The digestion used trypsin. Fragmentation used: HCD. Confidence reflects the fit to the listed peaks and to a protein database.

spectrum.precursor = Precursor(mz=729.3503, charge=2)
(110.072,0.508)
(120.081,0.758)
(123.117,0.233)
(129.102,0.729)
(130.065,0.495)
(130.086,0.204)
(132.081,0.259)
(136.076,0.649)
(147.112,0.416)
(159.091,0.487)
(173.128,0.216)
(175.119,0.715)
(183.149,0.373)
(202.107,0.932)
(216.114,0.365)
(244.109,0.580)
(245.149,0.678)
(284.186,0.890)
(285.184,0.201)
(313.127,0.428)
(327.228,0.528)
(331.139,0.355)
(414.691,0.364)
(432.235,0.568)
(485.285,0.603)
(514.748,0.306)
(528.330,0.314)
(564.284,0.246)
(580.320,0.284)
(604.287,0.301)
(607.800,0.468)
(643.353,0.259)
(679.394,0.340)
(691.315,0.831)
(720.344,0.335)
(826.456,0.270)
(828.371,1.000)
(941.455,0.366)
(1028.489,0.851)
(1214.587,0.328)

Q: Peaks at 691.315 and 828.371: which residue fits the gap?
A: gap=137.056; residue=histidine (H); residue mass=137.059

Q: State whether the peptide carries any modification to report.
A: The answer is no.

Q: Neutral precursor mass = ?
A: First m/z − 1.00728, then × 2: 1456.686 Da.

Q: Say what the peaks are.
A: 175.12 y1 +R, 432.24 y3 +AW, 604.29 y5 +GD, 691.32 y6 +S, 828.37 y7 +H, 414.69 y7++, 941.46 y8 +L, 1028.49 y9 +S, 514.75 y9++, 564.28 y10++ +V, 1214.59 y11 +S, 607.80 y11++, 244.11 b2 +GW, 331.14 b3 +S, 313.13 b3-H2O, 216.11 a2, 720.34 p-H2O++, 110.07 Imm-H, 159.09 Imm-W

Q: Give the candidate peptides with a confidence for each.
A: GWSVSLHSGDAWR
P(correct): 0.99

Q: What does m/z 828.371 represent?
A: m/z 828.371 is y7: the last 7 residues (HSGDAWR), charge 1+.

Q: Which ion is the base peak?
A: What appears at m/z 828.371 is y7, namely the last 7 residues (HSGDAWR), charge 1+.

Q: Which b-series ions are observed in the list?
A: b2 and b3.

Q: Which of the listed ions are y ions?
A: y1, y3, y5, y6, y7, y8, y9, y10 and y11.